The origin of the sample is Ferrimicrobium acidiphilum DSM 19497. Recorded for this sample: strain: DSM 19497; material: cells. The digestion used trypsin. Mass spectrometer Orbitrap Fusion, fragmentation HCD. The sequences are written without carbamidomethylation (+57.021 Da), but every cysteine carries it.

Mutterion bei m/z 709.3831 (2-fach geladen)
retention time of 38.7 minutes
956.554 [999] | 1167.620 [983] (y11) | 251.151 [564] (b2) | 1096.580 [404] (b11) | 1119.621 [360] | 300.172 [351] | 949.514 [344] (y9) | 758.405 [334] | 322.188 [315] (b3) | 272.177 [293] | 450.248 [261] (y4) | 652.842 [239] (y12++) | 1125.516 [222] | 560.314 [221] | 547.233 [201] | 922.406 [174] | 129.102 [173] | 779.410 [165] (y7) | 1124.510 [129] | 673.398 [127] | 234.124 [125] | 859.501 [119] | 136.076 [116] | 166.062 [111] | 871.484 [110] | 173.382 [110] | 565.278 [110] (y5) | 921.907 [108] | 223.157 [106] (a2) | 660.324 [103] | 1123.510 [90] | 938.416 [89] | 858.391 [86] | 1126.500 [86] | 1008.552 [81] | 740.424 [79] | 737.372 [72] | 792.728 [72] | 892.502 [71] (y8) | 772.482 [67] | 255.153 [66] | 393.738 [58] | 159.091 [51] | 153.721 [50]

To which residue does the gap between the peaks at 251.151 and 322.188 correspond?
Between the peaks lies a gap of 71.037, matching alanine (A), for which the residue mass is 71.037.

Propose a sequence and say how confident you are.
* LHAFGITLN[Deamidated]GAFR, 0.98

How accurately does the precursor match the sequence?
Error +0.2 ppm vs. calculated m/z 709.3830.